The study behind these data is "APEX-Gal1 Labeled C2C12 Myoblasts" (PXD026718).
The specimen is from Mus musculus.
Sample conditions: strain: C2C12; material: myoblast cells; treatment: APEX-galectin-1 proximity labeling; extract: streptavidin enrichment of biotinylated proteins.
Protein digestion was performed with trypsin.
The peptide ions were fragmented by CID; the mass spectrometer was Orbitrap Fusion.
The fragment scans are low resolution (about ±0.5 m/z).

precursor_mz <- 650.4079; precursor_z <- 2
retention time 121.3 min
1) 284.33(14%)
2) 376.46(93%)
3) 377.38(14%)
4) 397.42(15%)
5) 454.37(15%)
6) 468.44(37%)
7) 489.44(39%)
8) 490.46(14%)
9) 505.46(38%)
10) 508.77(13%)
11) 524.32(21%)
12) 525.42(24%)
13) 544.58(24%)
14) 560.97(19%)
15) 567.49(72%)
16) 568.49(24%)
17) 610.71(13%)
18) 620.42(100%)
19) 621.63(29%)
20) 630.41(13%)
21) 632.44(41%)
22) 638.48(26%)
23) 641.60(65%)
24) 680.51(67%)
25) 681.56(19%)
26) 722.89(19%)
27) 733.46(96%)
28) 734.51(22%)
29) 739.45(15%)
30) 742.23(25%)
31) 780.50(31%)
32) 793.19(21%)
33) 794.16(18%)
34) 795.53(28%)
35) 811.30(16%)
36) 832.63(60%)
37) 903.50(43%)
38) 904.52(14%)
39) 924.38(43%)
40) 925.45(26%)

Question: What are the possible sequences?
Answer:
  LVAIAVIDEK(+229.16) 99%

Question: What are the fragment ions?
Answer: y3 620.42 | y4 733.46 | y1 376.46 | b6 567.49 | b7 680.51 | precursor-H2O^2+ 641.60 | y5 832.63 | y6 903.50 | y2 505.46 | b5 468.44 | b8 795.53 | b6 isotope 568.49 | y8^2+ 544.58 | y4 isotope 734.51 | b7 isotope 681.56 | b4 397.42 | y1 isotope 377.38 | y6 isotope 904.52 | b3 284.33

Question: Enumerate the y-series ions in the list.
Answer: y1, y2, y3, y4, y5, y6 and y8.

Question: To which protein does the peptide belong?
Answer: Protein disulfide-isomerase TMX3 (Tmx3, Q8BXZ1), residues 251 to 260.

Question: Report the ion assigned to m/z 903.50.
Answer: The signal at m/z 903.50 corresponds to y6, namely the last 6 residues (AVIDEK), charge 1+.

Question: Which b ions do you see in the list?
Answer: b3, b4, b5, b6, b7 and b8.